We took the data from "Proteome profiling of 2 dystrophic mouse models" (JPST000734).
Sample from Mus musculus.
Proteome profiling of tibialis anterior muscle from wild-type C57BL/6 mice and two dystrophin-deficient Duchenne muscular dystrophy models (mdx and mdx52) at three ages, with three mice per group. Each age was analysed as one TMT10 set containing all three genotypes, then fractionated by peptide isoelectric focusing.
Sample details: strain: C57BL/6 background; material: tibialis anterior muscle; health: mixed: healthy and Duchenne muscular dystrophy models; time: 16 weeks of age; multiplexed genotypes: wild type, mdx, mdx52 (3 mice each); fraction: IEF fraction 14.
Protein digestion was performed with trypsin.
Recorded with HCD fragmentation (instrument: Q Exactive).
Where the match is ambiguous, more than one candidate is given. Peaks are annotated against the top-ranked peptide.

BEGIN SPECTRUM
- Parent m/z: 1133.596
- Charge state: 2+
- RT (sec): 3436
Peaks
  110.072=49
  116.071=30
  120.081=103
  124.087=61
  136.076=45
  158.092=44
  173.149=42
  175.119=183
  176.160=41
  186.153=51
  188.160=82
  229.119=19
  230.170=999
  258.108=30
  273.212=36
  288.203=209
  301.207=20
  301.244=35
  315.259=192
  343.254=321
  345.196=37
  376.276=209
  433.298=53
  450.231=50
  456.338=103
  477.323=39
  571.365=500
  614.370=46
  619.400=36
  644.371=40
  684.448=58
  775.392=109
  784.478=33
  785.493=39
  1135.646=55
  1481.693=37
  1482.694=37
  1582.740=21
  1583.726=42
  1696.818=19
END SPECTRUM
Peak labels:
175.119 → y1 +R
288.203 → y2 +L
644.371 → y5 +VQE
1481.693 → y14
1582.740 → y15 +T
343.254 → b1 +(+229.16)-I
456.338 → b2 +I
571.365 → b3 +D
684.448 → b4 +I
785.493 → b5 +T
158.092 → y1-NH3
315.259 → a1
229.119 → int(ID)
258.108 → int(QE)
120.081 → imm. F
230.170 → tag ion
1482.694 → y14+i
Peptide call: (+229.16)-IIDITGGGSFSSEEVQELR - 90%
Modifications: a TMT 6/10/11-plex tag on the N-terminus; Calculated monoisotopic mass: 2265.1691 Da; Matched intensity: 71%; Bond coverage: 8 of 18; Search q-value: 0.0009; Taxon: Mus musculus; Residues the ladder does not order: G6-E14, V15-E17